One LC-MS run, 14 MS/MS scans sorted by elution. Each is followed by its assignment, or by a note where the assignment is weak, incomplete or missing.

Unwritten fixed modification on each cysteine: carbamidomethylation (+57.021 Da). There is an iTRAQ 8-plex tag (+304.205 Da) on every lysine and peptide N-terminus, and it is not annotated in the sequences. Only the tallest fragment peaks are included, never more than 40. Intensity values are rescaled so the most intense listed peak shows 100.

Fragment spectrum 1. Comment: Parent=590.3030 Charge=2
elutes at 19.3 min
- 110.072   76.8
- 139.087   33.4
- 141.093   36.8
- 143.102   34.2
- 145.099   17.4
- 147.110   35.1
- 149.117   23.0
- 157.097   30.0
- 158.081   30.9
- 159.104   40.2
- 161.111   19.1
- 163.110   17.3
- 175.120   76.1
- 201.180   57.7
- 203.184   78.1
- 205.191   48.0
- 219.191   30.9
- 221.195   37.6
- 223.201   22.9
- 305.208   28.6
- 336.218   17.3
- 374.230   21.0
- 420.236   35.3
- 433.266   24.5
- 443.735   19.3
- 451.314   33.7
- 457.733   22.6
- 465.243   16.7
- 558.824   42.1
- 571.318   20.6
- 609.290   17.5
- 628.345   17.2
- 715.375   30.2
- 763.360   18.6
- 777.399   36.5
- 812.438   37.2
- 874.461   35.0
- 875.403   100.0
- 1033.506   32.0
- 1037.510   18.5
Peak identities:
175.120	y1 +R
571.318	y5
628.345	y6 +G
715.375	y7 +S
465.243	b1 +C
609.290	b3 +SG
763.360	b5 +PG
Peptide matches:
1. CSGPGLER (85%)
Elemental formula: C41[13C]7H82N15[15N]O16S | Precursor mass error: -9.0 ppm | Cleavages seen: 5 of 7 | Protein: Filamin A, alpha (FLNA, A0A0B8RSX6)

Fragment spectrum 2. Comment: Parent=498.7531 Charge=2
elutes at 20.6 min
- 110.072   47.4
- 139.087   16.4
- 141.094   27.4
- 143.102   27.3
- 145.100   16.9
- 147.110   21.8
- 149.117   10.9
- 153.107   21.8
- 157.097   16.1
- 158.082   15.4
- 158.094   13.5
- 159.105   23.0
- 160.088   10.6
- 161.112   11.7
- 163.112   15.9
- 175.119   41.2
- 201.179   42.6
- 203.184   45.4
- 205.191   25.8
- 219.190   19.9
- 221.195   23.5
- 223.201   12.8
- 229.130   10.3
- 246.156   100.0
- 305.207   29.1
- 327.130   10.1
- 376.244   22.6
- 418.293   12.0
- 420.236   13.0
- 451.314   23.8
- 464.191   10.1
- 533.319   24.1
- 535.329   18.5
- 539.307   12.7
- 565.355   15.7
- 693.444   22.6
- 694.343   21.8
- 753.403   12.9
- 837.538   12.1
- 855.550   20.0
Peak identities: -
Peptide matches: no reliable match

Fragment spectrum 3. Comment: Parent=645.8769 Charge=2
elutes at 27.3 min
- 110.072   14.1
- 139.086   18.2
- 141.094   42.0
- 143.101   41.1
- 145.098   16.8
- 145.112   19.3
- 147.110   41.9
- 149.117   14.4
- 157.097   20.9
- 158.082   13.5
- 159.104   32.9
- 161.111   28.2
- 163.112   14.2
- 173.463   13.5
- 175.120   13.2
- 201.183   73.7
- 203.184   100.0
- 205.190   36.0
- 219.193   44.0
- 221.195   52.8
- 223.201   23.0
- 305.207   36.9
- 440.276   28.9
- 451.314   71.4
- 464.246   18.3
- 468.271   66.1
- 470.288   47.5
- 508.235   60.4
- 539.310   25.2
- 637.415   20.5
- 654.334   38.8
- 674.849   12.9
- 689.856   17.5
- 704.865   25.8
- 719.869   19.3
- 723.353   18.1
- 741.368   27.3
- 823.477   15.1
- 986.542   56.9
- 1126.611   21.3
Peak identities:
175.120	y1 +R
637.415	y5
823.477	y7 +AD
468.271	b1 +Y
539.310	b2 +A
654.334	b3 +D
440.276	a1
110.072	Imm-H
Peptide matches:
1. YADIIVHR (40%)

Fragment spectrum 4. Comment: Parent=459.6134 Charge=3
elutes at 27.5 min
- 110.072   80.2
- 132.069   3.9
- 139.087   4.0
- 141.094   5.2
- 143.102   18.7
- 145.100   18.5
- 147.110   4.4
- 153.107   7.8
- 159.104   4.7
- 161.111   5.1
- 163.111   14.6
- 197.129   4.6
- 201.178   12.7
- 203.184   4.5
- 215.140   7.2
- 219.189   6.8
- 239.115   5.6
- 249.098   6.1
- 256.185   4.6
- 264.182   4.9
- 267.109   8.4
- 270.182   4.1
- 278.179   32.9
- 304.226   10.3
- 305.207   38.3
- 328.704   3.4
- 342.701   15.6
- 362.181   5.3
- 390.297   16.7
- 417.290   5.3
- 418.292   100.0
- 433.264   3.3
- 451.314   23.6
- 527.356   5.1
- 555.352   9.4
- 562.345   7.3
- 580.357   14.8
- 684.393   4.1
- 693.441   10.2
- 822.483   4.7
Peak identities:
451.314	y1 +K
580.357	y2 +E
693.441	y3 +L
684.393	b4
562.345	y2-H2O
Peptide matches:
1. ANPPLEK (50%)

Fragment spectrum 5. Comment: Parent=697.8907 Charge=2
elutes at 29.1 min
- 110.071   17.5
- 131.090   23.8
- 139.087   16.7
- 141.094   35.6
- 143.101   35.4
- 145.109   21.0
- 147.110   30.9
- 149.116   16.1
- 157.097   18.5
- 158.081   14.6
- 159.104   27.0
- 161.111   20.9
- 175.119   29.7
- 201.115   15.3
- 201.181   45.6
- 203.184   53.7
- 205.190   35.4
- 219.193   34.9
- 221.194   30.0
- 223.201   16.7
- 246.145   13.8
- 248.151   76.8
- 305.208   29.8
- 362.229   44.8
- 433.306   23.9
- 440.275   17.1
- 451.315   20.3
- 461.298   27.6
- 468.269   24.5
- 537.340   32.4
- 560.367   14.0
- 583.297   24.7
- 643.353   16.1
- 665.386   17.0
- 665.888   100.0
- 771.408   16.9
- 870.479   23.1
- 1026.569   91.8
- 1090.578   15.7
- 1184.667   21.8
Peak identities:
175.119	y1 +R
362.229	b1 +G
461.298	b2 +V
560.367	b3 +V
643.353	y7-CH4SO
771.408	y8-CH4SO
870.479	y9-CH4SO
433.306	a2
665.888	parent-CH4SO 2+
Peptide matches:
1. GVVQGGLGM(+15.99)TR (30%)

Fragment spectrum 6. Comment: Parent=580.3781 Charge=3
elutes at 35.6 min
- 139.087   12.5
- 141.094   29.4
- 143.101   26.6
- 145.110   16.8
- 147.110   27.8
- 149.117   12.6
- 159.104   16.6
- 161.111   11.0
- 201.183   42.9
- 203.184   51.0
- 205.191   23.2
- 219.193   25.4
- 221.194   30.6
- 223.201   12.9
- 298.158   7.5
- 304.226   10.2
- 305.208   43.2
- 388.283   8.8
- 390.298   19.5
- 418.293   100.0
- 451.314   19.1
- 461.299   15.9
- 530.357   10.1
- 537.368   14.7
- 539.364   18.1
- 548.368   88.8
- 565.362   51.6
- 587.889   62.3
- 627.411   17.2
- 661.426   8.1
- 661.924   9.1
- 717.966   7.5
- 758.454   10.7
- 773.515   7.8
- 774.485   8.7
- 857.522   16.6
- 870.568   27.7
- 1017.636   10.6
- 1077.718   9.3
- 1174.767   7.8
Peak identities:
451.314	y1 +K
1077.718	y4 +PPK
539.364	y4 2+
1174.767	y5 +P
587.889	y5 2+
661.426	y6 2+ +F
418.293	b1 +I
565.362	b2 +F
390.298	a1
537.368	a2
627.411	internal PPK
661.924	y6 2+ iso1
Peptide matches:
1. IFPPPKK (55%)
2. IFPPKPK (15%)

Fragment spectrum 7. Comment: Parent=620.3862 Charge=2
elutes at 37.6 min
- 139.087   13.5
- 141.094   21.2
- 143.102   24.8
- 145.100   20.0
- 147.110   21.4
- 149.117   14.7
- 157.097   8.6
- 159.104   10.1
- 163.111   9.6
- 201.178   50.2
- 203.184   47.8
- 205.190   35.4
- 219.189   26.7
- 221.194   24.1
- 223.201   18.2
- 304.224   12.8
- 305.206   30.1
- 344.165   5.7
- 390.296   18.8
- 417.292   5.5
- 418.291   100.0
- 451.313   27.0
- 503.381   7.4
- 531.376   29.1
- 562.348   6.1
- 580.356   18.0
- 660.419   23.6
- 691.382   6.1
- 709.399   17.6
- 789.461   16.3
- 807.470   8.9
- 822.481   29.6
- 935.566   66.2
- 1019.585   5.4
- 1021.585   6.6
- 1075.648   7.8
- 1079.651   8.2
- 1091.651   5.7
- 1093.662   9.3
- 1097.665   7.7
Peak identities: -
Peptide matches: not identified

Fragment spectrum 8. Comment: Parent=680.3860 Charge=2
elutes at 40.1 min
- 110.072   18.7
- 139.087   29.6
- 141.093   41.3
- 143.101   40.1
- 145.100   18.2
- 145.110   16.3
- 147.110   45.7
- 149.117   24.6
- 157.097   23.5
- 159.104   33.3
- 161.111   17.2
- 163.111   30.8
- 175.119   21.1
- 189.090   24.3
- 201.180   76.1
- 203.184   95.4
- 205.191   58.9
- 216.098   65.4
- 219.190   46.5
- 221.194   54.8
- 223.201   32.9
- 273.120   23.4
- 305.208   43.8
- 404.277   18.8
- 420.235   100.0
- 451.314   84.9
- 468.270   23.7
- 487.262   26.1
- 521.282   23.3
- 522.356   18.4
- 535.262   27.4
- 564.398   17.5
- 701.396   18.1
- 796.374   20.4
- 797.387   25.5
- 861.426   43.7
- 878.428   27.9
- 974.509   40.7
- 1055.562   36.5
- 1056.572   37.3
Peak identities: -
Peptide matches: not identified

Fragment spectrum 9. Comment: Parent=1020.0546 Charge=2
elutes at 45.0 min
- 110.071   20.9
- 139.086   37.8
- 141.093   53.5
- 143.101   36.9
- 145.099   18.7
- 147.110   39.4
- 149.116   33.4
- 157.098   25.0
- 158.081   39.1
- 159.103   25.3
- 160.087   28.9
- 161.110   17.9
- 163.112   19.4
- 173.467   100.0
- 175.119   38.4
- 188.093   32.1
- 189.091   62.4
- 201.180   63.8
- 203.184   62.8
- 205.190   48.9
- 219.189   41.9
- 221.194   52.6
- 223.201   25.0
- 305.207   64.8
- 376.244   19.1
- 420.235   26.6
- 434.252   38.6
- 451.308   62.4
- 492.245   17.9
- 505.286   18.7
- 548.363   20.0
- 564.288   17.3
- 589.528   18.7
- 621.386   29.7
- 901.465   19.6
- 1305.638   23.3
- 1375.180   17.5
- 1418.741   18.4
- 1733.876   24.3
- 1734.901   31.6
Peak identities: -
Peptide matches: unknown

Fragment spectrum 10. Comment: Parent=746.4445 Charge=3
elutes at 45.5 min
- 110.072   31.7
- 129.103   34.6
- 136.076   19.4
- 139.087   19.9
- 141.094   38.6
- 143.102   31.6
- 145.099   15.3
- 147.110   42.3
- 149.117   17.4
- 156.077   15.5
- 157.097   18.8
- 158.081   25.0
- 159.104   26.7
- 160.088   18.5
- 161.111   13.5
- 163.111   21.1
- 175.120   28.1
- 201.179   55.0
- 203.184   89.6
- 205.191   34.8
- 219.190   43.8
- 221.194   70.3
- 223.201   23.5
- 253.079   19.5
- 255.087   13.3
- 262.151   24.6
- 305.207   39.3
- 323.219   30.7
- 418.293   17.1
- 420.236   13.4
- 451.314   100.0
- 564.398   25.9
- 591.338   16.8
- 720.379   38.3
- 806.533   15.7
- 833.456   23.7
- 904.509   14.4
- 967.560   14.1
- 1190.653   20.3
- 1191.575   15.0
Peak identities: -
Peptide matches: no reliable match

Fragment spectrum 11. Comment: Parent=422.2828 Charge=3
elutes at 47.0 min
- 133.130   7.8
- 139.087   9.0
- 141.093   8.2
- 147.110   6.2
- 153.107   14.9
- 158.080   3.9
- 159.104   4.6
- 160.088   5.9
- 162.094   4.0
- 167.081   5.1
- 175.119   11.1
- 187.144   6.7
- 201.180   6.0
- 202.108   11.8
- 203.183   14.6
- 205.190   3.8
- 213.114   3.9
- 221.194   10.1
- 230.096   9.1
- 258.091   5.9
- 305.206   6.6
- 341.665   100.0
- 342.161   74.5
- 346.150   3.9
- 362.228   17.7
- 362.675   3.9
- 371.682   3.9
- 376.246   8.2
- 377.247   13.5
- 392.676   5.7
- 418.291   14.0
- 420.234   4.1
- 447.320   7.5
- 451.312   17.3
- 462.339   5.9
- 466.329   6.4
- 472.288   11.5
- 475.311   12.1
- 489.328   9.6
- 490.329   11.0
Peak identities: -
Peptide matches: unknown

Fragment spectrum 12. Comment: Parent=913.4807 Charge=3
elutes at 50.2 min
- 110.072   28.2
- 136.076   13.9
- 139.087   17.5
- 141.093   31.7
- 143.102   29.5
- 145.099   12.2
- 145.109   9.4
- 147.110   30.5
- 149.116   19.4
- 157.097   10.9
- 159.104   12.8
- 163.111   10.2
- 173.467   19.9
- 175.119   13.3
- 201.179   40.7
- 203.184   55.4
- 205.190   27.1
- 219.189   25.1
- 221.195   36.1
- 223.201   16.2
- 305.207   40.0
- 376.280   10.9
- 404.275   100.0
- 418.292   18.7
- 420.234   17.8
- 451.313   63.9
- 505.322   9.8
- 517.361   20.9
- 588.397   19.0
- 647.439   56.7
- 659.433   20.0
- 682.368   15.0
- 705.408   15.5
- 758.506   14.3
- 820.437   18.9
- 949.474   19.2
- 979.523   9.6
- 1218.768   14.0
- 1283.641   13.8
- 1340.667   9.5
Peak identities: -
Peptide matches: no confident match

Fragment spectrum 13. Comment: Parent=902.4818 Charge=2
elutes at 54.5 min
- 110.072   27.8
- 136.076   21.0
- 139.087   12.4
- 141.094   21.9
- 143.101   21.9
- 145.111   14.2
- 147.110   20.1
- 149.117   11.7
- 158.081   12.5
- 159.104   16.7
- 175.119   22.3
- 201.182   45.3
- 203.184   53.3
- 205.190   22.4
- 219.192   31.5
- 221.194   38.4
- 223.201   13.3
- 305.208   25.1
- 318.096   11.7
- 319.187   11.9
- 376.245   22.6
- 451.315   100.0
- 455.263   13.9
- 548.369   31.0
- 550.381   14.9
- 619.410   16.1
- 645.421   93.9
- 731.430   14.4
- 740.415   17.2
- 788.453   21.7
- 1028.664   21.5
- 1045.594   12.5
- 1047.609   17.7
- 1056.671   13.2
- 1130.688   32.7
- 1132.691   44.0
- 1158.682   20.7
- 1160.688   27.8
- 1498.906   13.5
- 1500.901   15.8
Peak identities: -
Peptide matches: no confident match

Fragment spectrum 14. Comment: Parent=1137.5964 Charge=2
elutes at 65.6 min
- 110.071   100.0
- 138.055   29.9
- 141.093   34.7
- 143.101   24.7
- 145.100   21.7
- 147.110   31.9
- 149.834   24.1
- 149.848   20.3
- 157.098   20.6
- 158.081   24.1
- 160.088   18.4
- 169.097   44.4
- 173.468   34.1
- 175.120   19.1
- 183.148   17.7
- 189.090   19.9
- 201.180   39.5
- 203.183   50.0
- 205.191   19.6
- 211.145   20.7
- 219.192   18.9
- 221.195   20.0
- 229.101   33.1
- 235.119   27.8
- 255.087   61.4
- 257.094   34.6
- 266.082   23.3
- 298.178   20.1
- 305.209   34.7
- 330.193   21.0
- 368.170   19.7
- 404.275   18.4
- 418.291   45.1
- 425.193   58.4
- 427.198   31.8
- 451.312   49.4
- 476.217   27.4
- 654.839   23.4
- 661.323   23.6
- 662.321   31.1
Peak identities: -
Peptide matches: unidentified

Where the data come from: Origin (species): Sus scrofa domesticus. Conditions of this sample: run type: fraction series; strain: Duroc x Landrace x Large White crossbred; material: longissimus dorsi skeletal muscle; multiplexed diets: control (1.31% lysine), lysine deficiency (0.83% lysine), lysine rescue, pooled reference; fraction: 8. Protease: trypsin. The measurements used Orbitrap Fusion as the mass spectrometer and HCD for fragmentation.